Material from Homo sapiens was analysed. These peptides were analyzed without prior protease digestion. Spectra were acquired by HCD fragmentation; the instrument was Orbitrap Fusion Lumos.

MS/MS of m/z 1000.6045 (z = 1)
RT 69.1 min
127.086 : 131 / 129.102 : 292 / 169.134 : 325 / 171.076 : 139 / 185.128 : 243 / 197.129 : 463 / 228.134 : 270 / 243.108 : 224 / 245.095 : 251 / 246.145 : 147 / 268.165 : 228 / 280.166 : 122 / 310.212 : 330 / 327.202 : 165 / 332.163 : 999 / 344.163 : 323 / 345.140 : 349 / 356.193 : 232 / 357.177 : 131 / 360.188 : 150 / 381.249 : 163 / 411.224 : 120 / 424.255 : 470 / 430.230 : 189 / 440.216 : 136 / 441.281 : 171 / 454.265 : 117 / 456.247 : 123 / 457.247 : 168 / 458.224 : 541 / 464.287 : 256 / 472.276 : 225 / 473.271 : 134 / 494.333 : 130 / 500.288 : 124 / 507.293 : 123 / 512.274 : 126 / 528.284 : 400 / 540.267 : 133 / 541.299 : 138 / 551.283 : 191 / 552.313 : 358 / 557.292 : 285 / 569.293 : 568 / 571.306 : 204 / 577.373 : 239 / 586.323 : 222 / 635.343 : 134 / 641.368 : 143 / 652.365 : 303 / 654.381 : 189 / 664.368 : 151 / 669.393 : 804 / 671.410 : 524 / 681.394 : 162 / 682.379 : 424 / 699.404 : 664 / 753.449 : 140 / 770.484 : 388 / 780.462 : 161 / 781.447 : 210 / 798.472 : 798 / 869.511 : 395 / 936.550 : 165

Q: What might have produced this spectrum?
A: {"KLTENLVAL": "99%"}

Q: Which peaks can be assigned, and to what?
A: 327.202 [internal NLV], 345.140 [internal TEN], 357.177 [internal ENL], 454.265 [b4-H2O], 456.247 [internal ENLV], 458.224 [internal LTEN], 472.276 [b4], 569.293 [b5-NH3], 586.323 [b5], 671.410 [a6], 681.394 [b6-H2O], 682.379 [b6-NH3], 699.404 [b6], 780.462 [b7-H2O], 781.447 [b7-NH3], 798.472 [b7], 869.511 [b8]
Apparently also in the isolation window: ALM(+15.99)PVLNQV (1+), giving 185.128 [b2], 246.145 [y2], 332.163 [b3], 360.188 [y3], 473.271 [y4], 528.284 [b5], 641.368 [b6], 669.393 [y6]